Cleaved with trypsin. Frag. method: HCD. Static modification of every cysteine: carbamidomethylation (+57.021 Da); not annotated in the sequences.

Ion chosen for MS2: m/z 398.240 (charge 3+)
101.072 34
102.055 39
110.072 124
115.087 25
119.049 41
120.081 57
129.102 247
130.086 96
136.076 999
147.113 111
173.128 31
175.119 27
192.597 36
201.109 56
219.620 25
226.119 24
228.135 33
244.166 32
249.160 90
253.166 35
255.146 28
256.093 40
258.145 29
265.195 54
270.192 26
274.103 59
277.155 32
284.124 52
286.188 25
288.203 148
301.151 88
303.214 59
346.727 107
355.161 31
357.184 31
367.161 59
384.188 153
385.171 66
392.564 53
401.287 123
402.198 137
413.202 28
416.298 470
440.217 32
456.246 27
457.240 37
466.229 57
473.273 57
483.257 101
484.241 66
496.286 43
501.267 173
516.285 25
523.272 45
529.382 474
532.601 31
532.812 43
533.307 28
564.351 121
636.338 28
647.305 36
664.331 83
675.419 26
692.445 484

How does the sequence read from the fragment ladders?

The precursor's neutral mass is 1191.698 Da, given m/z 398.240 and charge 3+.

y ions: C-terminus first, starting mass water plus a proton (19.018):
y1 147.113: +128.095 = K
y2 303.214: +156.101 = R
y3 416.298: +113.084 = L/I
y4 529.382: +113.084 = L/I
y5 692.445: +163.063 = Y
How far from the last y ion to MH+? 500.26 = a stretch of undetermined residues

The b ladder begins at 1.007 (a proton) and is read from the N-terminus:
b ion 301.151: +300.144 = a stretch of undetermined residues
b ion 402.198: +101.047 = T
b ion 501.267: +99.069 = V
b ion 664.331: +163.064 = Y

That gives <300.144>TVYLLRK; these steps do not settle the rest. Any L could be I.

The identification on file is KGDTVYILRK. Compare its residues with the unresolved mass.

KGD accounts for the 300.144 gap (calc. 300.143).
Peptide mass: 1191.698 Da (calculated).

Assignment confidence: 99%
Fragment matches:
129.102 → y1-H2O
130.086 → y1-NH3
136.076 → imm(Y)
147.113 → y1
192.597 → b4-H2O++
249.160 → int YI-CO
256.093 → int GDT-H2O
265.195 → y4++
270.192 → int LR
274.103 → int GDT
277.155 → int YI
284.124 → b3-NH3
286.188 → y2-NH3
301.151 → b3
303.214 → y2
346.727 → y5++
384.188 → b4-H2O
385.171 → b4-NH3
392.564 → p-NH3+++
402.198 → b4
416.298 → y3
473.273 → a5
483.257 → b5-H2O
484.241 → b5-NH3
501.267 → b5
529.382 → y4
532.812 → y9++
636.338 → a6
647.305 → b6-NH3
664.331 → b6
675.419 → y5-NH3
692.445 → y5